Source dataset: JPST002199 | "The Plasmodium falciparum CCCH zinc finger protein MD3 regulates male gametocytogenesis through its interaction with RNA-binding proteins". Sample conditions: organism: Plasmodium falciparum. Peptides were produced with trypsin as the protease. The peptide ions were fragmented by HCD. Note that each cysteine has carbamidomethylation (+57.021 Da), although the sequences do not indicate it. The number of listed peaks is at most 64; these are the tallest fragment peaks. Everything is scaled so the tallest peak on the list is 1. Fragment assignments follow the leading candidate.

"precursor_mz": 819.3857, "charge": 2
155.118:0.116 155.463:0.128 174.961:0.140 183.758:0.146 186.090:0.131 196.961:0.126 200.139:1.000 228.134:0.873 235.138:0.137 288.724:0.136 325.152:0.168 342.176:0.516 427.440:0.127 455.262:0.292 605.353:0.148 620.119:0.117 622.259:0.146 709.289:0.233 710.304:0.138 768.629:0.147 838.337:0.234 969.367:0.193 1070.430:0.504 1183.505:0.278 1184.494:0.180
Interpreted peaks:
m/z 200.14: a2
m/z 228.13: b2
m/z 342.18: b3
m/z 1070.43: y9
m/z 455.26: b4
m/z 1183.51: y10
m/z 838.34: y7
m/z 709.29: y6
m/z 969.37: y8
m/z 325.15: b3-NH3
m/z 622.26: y5
Top hit: NINILTMESSNCNK (0.99)
Elemental formula: C65H112N20O25S2
Error: +1.2 ppm
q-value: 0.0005
Measured neutral mass: 1636.757 Da